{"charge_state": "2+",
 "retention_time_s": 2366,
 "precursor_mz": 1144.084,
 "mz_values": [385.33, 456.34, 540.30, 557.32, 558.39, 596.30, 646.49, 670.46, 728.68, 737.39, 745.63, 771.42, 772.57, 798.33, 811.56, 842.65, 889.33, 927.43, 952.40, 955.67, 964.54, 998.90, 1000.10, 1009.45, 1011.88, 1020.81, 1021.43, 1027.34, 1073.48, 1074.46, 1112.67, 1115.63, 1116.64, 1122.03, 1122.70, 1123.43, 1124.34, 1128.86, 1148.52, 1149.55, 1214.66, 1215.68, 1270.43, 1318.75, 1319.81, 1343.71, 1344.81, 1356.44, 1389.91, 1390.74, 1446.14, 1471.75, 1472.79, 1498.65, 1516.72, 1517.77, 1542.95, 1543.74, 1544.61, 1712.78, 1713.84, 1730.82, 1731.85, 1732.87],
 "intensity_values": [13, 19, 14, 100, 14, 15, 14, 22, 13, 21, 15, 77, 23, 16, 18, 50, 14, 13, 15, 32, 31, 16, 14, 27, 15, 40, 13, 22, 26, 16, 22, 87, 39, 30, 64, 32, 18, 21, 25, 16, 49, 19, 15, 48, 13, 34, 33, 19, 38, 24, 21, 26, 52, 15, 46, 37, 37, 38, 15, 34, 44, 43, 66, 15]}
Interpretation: SGLSADDVAQEVC[Carbamidomethyl]LATITALPR
Confidence: 99%
Other candidates: none found
Molecular formula: C96H163N27O35S | Monoisotopic mass: 2286.1526 Da | Share of listed intensity explained: 52% | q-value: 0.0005 | Measured neutral mass: 2286.153 Da
Peak annotations: 557.32: y5 | 1115.63: y10 | 771.42: y7 | 842.65: y8 | 1214.66: y11 | 1516.72: b15 | 1713.84: b17-NH3 | 1730.82: b17 | 1116.64: y10 iso1 | 1517.77: b15 iso1 | 1542.95: y14 | 1712.78: b17-H2O | 1343.71: y12 | 1344.81: y12 iso1 | 955.67: y9 | 1471.75: y13 | 1073.48: b11 | 772.57: y7 iso1 | 670.46: y6 | 1215.68: y11 iso1 | 456.34: y4 | 1074.46: b11 iso1 | 798.33: b9-H2O | 1498.65: b15-H2O | 558.39: y5 iso1 | 540.30: y5-NH3 | 927.43: b10-NH3 | 385.33: y3

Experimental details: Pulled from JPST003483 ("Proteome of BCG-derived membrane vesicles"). organism=Mycobacterium tuberculosis variant bovis BCG. Sample conditions: strain: BCG; material: membrane vesicles; extract: SDS-PAGE in-gel tryptic digest. The proteins underwent trypsin digestion. MS instrument: LTQ Orbitrap Velos Pro. Fragment tolerance: 0.5 m/z.